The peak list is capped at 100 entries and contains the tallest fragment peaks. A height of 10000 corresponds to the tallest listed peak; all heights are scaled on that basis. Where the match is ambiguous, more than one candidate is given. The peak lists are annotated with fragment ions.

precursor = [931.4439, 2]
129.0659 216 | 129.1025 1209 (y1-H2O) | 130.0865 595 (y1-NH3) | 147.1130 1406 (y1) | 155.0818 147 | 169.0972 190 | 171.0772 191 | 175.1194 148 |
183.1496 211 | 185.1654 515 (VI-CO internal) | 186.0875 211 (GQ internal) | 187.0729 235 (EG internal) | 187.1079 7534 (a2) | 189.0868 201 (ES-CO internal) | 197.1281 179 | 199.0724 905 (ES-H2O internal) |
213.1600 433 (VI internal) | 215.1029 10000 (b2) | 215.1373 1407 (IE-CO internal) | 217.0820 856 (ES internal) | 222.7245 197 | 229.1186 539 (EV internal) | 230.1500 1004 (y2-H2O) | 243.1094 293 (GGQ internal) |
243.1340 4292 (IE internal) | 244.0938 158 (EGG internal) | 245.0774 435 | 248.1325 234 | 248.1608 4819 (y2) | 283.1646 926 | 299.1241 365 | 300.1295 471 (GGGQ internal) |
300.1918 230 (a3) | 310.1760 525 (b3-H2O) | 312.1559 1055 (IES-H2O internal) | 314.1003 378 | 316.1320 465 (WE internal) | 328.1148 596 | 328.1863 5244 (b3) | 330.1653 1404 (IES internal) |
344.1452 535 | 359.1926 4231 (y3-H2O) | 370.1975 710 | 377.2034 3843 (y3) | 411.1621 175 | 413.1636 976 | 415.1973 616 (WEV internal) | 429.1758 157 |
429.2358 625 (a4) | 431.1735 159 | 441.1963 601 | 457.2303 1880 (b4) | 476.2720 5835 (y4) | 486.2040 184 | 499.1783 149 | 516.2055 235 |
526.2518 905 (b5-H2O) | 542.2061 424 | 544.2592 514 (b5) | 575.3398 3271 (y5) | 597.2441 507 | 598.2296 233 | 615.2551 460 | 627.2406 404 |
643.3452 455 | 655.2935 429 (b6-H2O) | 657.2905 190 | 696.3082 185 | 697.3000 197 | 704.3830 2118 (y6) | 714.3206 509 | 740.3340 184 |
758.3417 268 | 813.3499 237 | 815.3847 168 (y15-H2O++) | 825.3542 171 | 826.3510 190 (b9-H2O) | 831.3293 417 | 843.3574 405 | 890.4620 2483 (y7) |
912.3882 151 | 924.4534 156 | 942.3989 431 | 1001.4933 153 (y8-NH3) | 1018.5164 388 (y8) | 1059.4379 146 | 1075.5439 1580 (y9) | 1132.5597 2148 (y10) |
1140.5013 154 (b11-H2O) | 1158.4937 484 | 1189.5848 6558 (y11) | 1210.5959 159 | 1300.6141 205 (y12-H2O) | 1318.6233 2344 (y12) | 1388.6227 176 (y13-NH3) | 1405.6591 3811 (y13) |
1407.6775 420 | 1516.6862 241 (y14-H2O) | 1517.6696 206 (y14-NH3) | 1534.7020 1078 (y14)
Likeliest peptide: DVIESEGGGQWEVVETK
Chance of being right: 0.99
Mods: none
Elemental formula: C80H124N20O31
Matched intensity: 86%
Backbone bonds with an ion: 15 of 16
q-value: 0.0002
Measured neutral mass: 1860.873 Da

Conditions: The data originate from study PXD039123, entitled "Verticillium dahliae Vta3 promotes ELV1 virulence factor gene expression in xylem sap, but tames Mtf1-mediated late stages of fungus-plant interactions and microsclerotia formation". Species: Verticillium dahliae JR2. The study examines how the transcription factor Vta3 of the tomato wilt fungus Verticillium dahliae controls virulence genes and the regulator Mtf1. For proteomics, GFP-Trap pull-downs from the wild type, a free-GFP strain and a Vta3-GFP strain tested whether Mtf1 co-purifies with Vta3. The peptides result from digestion with trypsin. MS instrument: Q Exactive HF. Note that fragments of known charge are reported as if singly charged.